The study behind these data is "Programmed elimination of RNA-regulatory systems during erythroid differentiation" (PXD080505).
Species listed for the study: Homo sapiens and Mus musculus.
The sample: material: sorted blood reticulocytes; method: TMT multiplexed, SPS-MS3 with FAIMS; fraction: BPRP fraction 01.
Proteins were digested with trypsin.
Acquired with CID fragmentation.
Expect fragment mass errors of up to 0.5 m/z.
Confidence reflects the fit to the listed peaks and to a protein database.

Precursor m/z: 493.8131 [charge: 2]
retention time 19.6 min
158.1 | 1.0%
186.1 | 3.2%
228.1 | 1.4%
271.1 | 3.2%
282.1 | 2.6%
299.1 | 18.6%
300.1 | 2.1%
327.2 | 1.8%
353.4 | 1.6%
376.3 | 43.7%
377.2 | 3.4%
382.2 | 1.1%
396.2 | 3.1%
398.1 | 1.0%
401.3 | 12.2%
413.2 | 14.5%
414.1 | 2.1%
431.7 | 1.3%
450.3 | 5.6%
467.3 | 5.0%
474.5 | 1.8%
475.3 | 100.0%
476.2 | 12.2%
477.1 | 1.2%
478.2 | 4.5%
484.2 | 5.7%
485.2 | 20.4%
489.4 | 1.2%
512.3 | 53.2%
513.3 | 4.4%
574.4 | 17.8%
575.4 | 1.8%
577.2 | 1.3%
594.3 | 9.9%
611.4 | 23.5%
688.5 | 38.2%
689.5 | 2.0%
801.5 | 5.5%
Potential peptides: {"NALNVVK(+229.16)": "near certain, 98%"}
Modified residues: a TMT 6/10/11-plex tag on K7
Error: -0.7 ppm
Share of listed intensity explained: 88%
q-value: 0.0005
Precursor neutral mass: 985.612 Da
Explained peaks:
y1	376.3
y2	475.3
y3	574.4
y4	688.5
y5	801.5
y5++	401.3
b2	186.1
b3	299.1
b4	413.2
b5	512.3
b6	611.4
b3-NH3	282.1
b4-NH3	396.2
b6-NH3	594.3
a2	158.1
a3	271.1
a5	484.2
y1 isotope	377.2
b4 isotope	414.1
y2 isotope	476.2
b5 isotope	513.3
y3 isotope	575.4
y4 isotope	689.5